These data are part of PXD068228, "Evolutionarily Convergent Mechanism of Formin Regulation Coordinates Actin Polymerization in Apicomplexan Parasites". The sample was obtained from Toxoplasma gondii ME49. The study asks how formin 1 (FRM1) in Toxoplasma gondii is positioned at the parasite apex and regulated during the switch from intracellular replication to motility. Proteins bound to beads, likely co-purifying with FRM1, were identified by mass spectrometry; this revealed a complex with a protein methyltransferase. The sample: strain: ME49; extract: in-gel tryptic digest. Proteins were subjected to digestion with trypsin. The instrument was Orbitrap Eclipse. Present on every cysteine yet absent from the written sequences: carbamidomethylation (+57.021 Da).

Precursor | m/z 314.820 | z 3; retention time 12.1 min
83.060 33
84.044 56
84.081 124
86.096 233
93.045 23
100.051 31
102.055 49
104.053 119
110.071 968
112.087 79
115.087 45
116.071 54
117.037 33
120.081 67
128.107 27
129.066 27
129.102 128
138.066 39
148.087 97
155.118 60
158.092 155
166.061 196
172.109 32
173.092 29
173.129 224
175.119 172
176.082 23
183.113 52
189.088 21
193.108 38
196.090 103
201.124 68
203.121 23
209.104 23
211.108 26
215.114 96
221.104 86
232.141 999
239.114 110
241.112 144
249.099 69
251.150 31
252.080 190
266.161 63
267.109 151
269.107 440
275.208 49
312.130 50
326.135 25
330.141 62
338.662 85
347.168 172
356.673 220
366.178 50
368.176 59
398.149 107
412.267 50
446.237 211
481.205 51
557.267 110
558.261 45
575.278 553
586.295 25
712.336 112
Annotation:
84.044  imm E-H2O
102.055  imm E
104.053  imm M
110.071  imm H
112.087  imm R-NH3
158.092  y1-NH3
175.119  y1
203.121  a2
215.114  y2-NH3
232.141  y2
239.114  internal HE-CO
241.112  internal MH-CO
249.099  internal HE-H2O
267.109  internal HE
269.107  internal MH
330.141  y3-NH3
347.168  y3
356.673  y6 2+
366.178  internal HEV
368.176  b3
398.149  internal MHE
446.237  y4
481.205  internal HEVD
557.267  y5-H2O
575.278  y5
712.336  y6
Hits: {"VMHEVDGR": "very strong"}
Mods: none | Formula: C38H63N13O13S | Explained intensity: 68% | Bonds covered: 6 of 7 | Measured neutral mass: 941.438 Da | Residues whose order the peaks leave open: V1-M2